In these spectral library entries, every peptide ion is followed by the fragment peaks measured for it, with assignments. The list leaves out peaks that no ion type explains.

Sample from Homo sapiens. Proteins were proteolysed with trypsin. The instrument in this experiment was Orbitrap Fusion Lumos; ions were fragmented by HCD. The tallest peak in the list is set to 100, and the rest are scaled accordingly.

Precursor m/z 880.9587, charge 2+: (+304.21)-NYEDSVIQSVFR
136.076: 11% Y immonium
175.119: 21% y1+
419.258: 19% b1+
508.288: 8% y4+
826.391: 23% b4+
871.956: 10% parent-H2O++
872.449: 19% parent-NH3++
913.423: 16% b5+
935.530: 100% y8+
1012.491: 26% b6+
1050.557: 20% y9+
1125.575: 13% b7+
1179.600: 13% y10+
1342.661: 17% y11+
Certainty: confident, 99%

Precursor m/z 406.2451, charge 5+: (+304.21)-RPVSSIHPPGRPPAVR
110.071: 77% H immonium
158.092: 3% y1-NH3+
175.119: 22% y1+
270.168: 3% y5++
283.840: 5% y8+++
305.215: 3% tag ion
311.183: 11% internal PGR
316.191: 7% y9+++
345.224: 2% y3+
372.738: 2% b4++
376.730: 8% y7++
408.235: 4% internal PPGR
416.254: 38% b5++
416.742: 9% y8-NH3++
425.256: 100% y8++
442.277: 7% y4+
465.270: 9% y9-NH3++
472.797: 15% b6++
473.783: 48% y9++
522.304: 3% y5-NH3+
539.330: 31% y5+
541.327: 7% b7++
576.325: 6% internal PGRPPA
735.425: 10% y14++
803.506: 6% a5+
813.490: 3% b5-H2O+
831.501: 13% b5+
832.482: 8% y8-NH3+
916.590: 22% a6+
944.585: 8% b6+
Certainty: confident, 99%

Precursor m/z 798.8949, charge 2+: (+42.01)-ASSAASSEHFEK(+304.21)
110.071: 17% H immonium
114.055: 8% b1+
183.076: 5% b2-H2O+
257.139: 5% internal HF-CO
267.109: 6% internal EH
270.108: 35% b3-H2O+
285.134: 9% internal HF
288.119: 7% b3+
305.214: 6% tag ion
317.145: 5% internal SSAA
341.145: 86% b4-H2O+
354.140: 6% internal SEH
359.156: 37% b4+
414.177: 6% internal EHF
430.193: 46% b5+
441.173: 7% internal SSEH
451.320: 49% y1+
499.214: 8% b6-H2O+
517.225: 16% b6+
540.786: 12% y6++
562.352: 6% y2-H2O+
580.363: 69% y2+
584.302: 24% y7++
586.246: 8% b7-H2O+
619.820: 15% y8++
655.339: 10% y9++
698.855: 11% y10++
715.289: 6% b8-H2O+
727.431: 100% y3+
742.371: 12% y11++
789.889: 19% parent-H2O++
842.363: 11% a9+
852.347: 5% b9-H2O+
864.490: 59% y4+
870.358: 33% b9+
975.522: 7% y5-H2O+
989.431: 9% a10+
993.533: 18% y5+
1017.426: 17% b10+
1080.564: 23% y6+
1146.469: 18% b11+
1149.584: 5% y7-H2O+
1167.596: 35% y7+
1238.634: 20% y8+
1309.670: 6% y9+
Certainty: confident, 99%